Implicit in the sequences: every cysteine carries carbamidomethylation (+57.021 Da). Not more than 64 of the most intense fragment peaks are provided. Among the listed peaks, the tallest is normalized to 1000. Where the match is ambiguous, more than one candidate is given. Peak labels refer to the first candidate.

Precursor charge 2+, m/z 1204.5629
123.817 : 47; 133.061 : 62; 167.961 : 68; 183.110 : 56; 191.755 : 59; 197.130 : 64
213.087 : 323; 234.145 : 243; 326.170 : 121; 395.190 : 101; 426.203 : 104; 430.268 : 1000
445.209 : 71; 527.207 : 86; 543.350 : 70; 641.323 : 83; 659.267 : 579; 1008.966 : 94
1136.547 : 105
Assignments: 197.130 (int PV); 213.087 (int PD); 234.145 (y2); 326.170 (int PDL); 430.268 (y4); 543.350 (y5); 1136.547 (y10)
Match: AMPDLSLDESNVTDFDDIPVSK - 0.60 or none of these - 0.40
Neutral mass: 2407.111 Da

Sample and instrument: The study covers Spodoptera frugiperda and Trichoplusia ni. Recorded for this sample: strain: High Five; material: cells; extract: tryptic peptides, high pH reversed-phase prefractionated; method: MaxQuant Andromeda peak list, HCD FTMS. Digestion of the proteins employed trypsin. Charge deconvolution was applied to those fragments whose charge was readable.